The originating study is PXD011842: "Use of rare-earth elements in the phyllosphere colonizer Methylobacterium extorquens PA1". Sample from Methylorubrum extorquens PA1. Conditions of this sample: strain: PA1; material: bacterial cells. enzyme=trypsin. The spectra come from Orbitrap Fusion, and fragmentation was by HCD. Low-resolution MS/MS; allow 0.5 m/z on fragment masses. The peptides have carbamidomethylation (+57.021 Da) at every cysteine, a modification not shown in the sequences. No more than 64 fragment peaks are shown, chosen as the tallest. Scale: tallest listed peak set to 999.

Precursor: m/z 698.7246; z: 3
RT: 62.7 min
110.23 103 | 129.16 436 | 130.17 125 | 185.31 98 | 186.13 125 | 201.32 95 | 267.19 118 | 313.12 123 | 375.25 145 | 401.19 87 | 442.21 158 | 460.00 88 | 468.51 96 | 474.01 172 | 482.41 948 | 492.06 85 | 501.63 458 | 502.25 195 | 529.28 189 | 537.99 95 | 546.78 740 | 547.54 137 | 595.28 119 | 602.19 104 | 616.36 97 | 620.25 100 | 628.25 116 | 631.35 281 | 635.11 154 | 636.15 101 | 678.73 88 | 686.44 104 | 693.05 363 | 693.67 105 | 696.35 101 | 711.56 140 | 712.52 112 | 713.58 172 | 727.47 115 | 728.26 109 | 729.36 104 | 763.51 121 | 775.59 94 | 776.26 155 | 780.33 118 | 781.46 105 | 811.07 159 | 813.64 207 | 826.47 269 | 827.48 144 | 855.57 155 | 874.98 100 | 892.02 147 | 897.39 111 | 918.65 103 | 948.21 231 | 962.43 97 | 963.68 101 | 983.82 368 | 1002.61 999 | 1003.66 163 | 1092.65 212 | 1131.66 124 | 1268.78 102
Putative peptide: KALSELAIHEPAAFAAVVEK
Confidence: 0.99
Mods: none | Monoisotopic mass: 2093.1521 Da | Explained intensity: 62% | Bonds covered: 13 of 19 | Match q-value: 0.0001 | Neutral mass: 2093.152 Da
Annotated peaks:
- 110.23: imm H
- 129.16: y1-H2O
- 375.25: y3
- 482.41: b9++
- 501.63: y10++
- 529.28: b5
- 537.99: b10-H2O++
- 546.78: b10++
- 616.36: y6
- 631.35: b12++
- 635.11: y12++
- 693.05: parent-H2O+++
- 713.58: b7
- 763.51: y7
- 775.59: b15++
- 811.07: b16++
- 826.47: b8
- 827.48: b8 iso1
- 948.21: y18++
- 963.68: b9
- 983.82: y19++
- 1002.61: y10
- 1003.66: y10 iso1
- 1092.65: b10
- 1131.66: y11
- 1268.78: y12